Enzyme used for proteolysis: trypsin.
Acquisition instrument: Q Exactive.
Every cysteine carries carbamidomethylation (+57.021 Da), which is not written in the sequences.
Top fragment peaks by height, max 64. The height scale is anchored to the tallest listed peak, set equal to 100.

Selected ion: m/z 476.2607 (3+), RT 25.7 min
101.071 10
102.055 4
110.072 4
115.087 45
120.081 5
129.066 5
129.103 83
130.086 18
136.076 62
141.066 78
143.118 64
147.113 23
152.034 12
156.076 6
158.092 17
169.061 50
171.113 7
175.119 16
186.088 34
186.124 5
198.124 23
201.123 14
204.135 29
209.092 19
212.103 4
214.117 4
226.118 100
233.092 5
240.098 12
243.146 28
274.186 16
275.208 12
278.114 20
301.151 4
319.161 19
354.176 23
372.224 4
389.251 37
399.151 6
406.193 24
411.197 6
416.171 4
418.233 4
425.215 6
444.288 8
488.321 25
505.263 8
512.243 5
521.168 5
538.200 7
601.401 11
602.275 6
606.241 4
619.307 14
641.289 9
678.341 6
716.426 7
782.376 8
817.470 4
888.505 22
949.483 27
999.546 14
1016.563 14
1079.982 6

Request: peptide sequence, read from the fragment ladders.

Neutral mass 1425.760 Da (precursor m/z 476.2607, 3+).

y series | from C-terminus | start H2O + H+ (19.018):
y1 147.113: +128.095 = K
y2 275.208: +128.095 = K
y3 389.251: +114.043 = N
y4 488.321: +99.070 = V
y5 601.401: +113.080 = L/I
y6 716.426: +115.025 = D
y7 817.470: +101.044 = T
y8 888.505: +71.035 = A
y9 1016.563: +128.058 = Q
Last y -> MH+ (whole peptide): 410.20 = a stretch of undetermined residues

Take a proton (1.007) as the start and read the b series from the N-terminus:
b2 186.088: +185.081 = a gap that could be A + N, or G + Q
b4 411.197: +225.109 = a gap that could be P + Q

Sequence with mass gaps: {185.081}{225.109}QATDLVNKK. L stands for leucine or isoleucine, which have the same mass.

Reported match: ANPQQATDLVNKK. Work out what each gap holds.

AN accounts for the 185.081 gap (calc. 185.080).
PQ accounts for the 225.109 gap (calc. 225.111).
Peptide mass: 1425.758 Da (calculated).

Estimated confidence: 0.99
Marked peaks:
mz,ion
101.071,immonium Q
129.103,y(1)-H2O
130.086,y(1)-NH3
147.113,y(1)
158.092,a(2)
169.061,b(2)-NH3
186.088,b(2)
275.208,y(2)
301.151,internal QAT
354.176,internal PQQ
372.224,y(3)-NH3
389.251,y(3)
411.197,b(4)
425.215,internal PQQA
488.321,y(4)
601.401,y(5)
641.289,internal PQQATD
716.426,y(6)
817.470,y(7)
888.505,y(8)
999.546,y(9)-NH3
1016.563,y(9)